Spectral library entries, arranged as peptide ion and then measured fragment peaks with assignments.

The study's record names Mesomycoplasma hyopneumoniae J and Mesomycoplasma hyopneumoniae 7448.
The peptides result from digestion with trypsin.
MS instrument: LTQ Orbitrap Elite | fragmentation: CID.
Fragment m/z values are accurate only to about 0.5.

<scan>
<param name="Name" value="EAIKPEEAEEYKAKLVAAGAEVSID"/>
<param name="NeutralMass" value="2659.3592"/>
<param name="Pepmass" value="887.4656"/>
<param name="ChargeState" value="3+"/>
<masses>477.29 607.52 625.45 626.52 717.10 743.74 756.43 757.41 761.15 766.63 770.41 773.78 774.56 797.51 798.52 799.59 804.30 805.57 808.83 822.48 829.79 830.70 832.58 841.25 843.29 844.48 854.98 865.41 866.10 869.56 870.51 872.60 878.39 898.42 906.12 915.02 949.93 950.77 958.85 975.56 976.58 977.53 986.26 993.99 997.75 1007.17 1032.95 1050.41 1110.16 1114.73 1126.78 1147.63 1148.66 1149.73 1155.31 1164.39 1198.99 1207.95 1210.01 1246.65 1247.73 1248.80 1297.92 1501.99</masses>
<heights>0.20 0.14 0.24 0.20 0.41 0.22 0.13 0.22 0.34 0.27 0.34 0.49 0.18 0.21 0.19 0.61 0.17 0.38 0.13 0.14 0.16 0.14 0.20 0.12 0.12 1.00 0.18 0.13 0.17 0.66 0.92 0.17 0.39 0.14 0.13 0.25 0.13 0.21 0.18 0.28 0.42 0.16 0.25 0.15 0.25 0.15 0.13 0.15 0.26 0.37 0.15 0.53 0.80 0.28 0.12 0.19 0.19 0.24 0.18 0.32 0.62 0.18 0.19 0.25</heights>
<label>"" "" "" "" "" "" "" "" "y8" "" "" "" "" "b7" "" "" "" "b23+++" "b14++" "" "" "" "y16++ or y9" "" "b24+++" "y24+++" "" "b15++" "" "" "" "" "" "" "b16-H2O++" "b16++" "" "b17++" "" "" "" "" "b18++" "" "" "" "" "b20++" "y21++" "b21++" "" "" "" "" "b22-H2O++" "b22++" "" "b23++" "" "" "" "" "" ""</label>
</scan>
Confidence: high

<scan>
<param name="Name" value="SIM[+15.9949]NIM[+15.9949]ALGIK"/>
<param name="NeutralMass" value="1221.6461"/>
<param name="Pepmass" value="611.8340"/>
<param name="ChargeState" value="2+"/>
<masses>272.17 317.17 490.28 511.79 526.43 540.39 543.25 553.21 554.28 558.33 562.17 566.91 568.19 573.17 575.32 579.66 582.22 583.27 584.45 586.63 589.84 590.95 592.12 593.31 594.40 600.31 601.39 602.62 603.34 644.41 648.37 649.91 654.51 658.70 660.77 661.43 662.70 663.64 671.64 676.11 679.09 689.36 693.52 699.96 709.98 711.81 712.77 719.98 722.50 727.25 731.57 738.32 753.04 760.33 761.54 771.18 803.52 809.89 810.50 875.51 906.54 950.52 1022.66 1076.66</masses>
<heights>0.15 0.14 0.10 1.00 0.09 0.08 0.19 0.25 0.11 0.10 0.08 0.12 0.13 0.08 0.23 0.16 0.14 0.11 0.08 0.32 0.13 0.12 0.16 0.19 0.14 0.09 0.33 0.52 0.10 0.13 0.30 0.08 0.08 0.11 0.08 0.10 0.08 0.10 0.17 0.13 0.09 0.11 0.08 0.09 0.14 0.09 0.11 0.11 0.11 0.09 0.09 0.17 0.08 0.26 0.12 0.22 0.09 0.51 0.11 0.33 0.09 0.10 0.20 0.12</heights>
<label>"" "y3" "" "y9++" "" "" "" "" "" "" "" "" "" "" "b5" "" "" "" "" "" "" "" "" "" "" "" "" "prec-H2O++" "" "" "y6" "" "" "" "" "" "" "" "" "" "" "" "" "" "" "" "" "" "" "" "" "" "" "" "" "" "" "" "" "y8" "b8" "" "y9" "b10"</label>
</scan>
Confidence: high